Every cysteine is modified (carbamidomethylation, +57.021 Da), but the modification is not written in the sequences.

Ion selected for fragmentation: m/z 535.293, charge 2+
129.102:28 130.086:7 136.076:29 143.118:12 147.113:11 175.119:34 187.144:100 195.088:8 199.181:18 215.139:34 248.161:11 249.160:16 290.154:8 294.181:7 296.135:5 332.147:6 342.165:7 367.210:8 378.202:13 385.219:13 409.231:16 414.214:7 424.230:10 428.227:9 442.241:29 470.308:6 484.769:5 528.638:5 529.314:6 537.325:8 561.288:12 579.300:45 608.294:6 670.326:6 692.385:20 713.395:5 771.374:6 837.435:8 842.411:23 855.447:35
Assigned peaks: 147.113 = y1, 248.161 = y2, 385.219 = y3, 442.241 = y4, 579.300 = y5, 290.154 = y5++, 692.385 = y6, 855.447 = y7, 428.227 = y7++, 484.769 = y8++, 215.139 = b2, 378.202 = b3, 129.102 = y1-H2O, 130.086 = y1-NH3, 367.210 = y3-H2O, 424.230 = y4-H2O, 561.288 = y5-H2O, 837.435 = y7-H2O, 187.144 = a2, 195.088 = internal-HG, 296.135 = internal-GHT, 332.147 = internal-HGH, 414.214 = internal-YIH, 136.076 = imm(Y)
What it could be: {"TLYIHGHTK": "almost certain"}
Backbone bonds with an ion: 8 of 8
Observed mass: 1068.571 Da
Stretches of unproven order: none

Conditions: Sampled organism(s): Homo sapiens. The peptides result from digestion with trypsin. The experiment used HCD for fragmentation.